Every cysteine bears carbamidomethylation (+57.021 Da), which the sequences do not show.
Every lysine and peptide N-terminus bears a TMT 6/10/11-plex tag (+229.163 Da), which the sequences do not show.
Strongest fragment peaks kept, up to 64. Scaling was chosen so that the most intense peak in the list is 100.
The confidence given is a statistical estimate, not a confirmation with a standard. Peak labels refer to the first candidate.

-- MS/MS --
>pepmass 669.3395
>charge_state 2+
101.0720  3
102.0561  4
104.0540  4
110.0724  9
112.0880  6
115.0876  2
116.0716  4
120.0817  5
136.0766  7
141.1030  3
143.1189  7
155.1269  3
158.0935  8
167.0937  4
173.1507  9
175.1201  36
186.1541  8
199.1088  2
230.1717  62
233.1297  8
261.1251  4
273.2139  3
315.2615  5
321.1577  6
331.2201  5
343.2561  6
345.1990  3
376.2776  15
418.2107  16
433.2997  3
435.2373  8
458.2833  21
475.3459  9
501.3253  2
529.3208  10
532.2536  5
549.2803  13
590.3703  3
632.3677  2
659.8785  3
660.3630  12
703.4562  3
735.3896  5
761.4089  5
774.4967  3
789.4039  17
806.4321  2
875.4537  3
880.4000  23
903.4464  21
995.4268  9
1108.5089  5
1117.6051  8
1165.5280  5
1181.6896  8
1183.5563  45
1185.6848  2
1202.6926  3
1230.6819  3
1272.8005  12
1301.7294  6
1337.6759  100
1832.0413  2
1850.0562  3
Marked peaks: {"175.1201": "y1", "435.2373": "y3", "549.2803": "y4", "880.4000": "y7", "995.4268": "y8", "343.2561": "b1", "458.2833": "b2", "529.3208": "b3", "660.3630": "b4", "789.4039": "b5", "903.4464": "b6", "158.0935": "y1-NH3", "321.1577": "y2-NH3", "418.2107": "y3-NH3", "532.2536": "y4-NH3", "315.2615": "a1", "501.3253": "a3", "632.3677": "a4", "761.4089": "a5", "875.4537": "a6", "1337.6759": "p", "102.0561": "imm E", "104.0540": "imm M", "112.0880": "imm R-NH3", "136.0766": "imm Y", "230.1717": "cleaved tag"}
Matches:
1) LDAMENPYR | 99%
Formula: C55[13C]4H93N14[15N]O18S; Calculated mass: 1336.6648 Da; Share of listed intensity explained: 64%; Bonds covered: 7 of 8; Taxon: Cupriavidus necator

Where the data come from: Sample source (organism): Cupriavidus necator H16. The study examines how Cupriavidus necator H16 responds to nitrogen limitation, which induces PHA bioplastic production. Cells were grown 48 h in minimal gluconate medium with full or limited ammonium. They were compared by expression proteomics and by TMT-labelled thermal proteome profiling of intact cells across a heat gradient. Sample details: strain: H16; material: cells. Proteolysis: trypsin. What were the spectra measured on? Q Exactive. Where isotope peaks gave a fragment's charge, it was converted to its singly charged m/z.